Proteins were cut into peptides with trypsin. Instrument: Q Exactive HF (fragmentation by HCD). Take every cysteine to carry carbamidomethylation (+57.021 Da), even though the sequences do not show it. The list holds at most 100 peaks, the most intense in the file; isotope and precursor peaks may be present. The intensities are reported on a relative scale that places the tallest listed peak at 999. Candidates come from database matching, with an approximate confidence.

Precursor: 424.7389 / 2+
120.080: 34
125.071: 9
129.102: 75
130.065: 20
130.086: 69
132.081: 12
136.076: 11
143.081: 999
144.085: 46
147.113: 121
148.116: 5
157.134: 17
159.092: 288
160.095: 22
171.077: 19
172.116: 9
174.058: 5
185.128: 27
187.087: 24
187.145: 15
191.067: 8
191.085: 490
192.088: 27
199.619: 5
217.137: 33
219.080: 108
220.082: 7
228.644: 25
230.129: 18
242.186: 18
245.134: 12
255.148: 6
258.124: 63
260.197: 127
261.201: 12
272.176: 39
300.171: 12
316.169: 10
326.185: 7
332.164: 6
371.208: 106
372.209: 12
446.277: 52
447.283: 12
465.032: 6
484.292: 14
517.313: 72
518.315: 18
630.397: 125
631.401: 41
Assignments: 147.113 = y1 +K, 260.197 = y2 +L, 446.277 = y3 +W, 517.313 = y4 +A, 630.397 = y5 +L, 219.080 = b2 +SM, 332.164 = b3 +L, 129.102 = y1-H2O, 130.086 = y1-NH3, 242.186 = y2-H2O, 191.085 = a2, 157.134 = LA-CO internal, 185.128 = LA internal, 217.137 = ML-CO internal, 230.129 = AW-CO internal, 245.134 = ML internal, 258.124 = AW internal, 272.176 = WL-CO internal, 300.171 = WL internal, 316.169 = MLA internal, 371.208 = LAW internal, 484.292 = LAWL internal, 159.092 = W immonium, 148.116 = y1 iso1, 160.095 = W immonium iso1, 192.088 = a2 iso1, 220.082 = b2 iso1, 261.201 = y2 iso1, 372.209 = LAW internal iso1, 447.283 = y3 iso1, 518.315 = y4 iso1, 631.401 = y5 iso1
Leading candidate: SMLAWLK (confident, 99%)
Mods: none; Calculated mass: 847.4626 Da; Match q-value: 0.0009